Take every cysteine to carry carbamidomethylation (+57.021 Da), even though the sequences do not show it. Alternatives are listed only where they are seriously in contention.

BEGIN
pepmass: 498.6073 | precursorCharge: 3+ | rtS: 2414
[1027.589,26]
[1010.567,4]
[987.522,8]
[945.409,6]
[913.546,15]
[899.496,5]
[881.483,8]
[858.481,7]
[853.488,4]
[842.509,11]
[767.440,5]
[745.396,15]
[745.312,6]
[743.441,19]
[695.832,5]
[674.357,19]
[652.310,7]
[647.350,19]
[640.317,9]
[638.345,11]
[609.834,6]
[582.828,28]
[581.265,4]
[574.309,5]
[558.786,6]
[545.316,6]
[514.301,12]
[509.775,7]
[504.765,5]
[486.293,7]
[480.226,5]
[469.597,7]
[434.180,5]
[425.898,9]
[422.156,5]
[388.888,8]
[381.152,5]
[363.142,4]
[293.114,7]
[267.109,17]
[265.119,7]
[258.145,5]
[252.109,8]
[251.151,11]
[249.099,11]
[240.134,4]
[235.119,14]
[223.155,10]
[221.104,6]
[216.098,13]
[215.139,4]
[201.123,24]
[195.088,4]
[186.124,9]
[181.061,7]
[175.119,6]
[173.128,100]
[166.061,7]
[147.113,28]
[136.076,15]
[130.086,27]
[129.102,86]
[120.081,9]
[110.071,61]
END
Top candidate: SLEHNAVTRPLEK
How sure: confident, 99%
Monoisotopic mass: 1492.7998 Da
Share of listed intensity explained: 70%
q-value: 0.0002
Neutral mass: 1492.800 Da
Termini: one end was not made by the enzyme
Order not shown by the fragments: T8-R9, P10-L11
Marked peaks:
110.07 → imm H
129.10 → y1-H2O
130.09 → y1-NH3
147.11 → y1
173.13 → a2
201.12 → b2
249.10 → EH-H2O internal
252.11 → HN internal
258.15 → y2-H2O
267.11 → EH internal
363.14 → EHN-H2O internal
381.15 → EHN internal
388.89 → y10(3+)
469.60 → y12(3+)
486.29 → y4
504.77 → b9(2+)
514.30 → y9(2+)
574.31 → y10-NH3(2+)
581.27 → b5
582.83 → y10(2+)
609.83 → b11(2+)
638.35 → y11-H2O(2+)
647.35 → y11(2+)
652.31 → b6
674.36 → b12(2+)
743.44 → y6
842.51 → y7
913.55 → y8
1010.57 → y9-NH3
1027.59 → y9

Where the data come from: The protein sample was treated with trypsin for digestion. Note that the data were acquired on Orbitrap Exploris 480 with HCD fragmentation.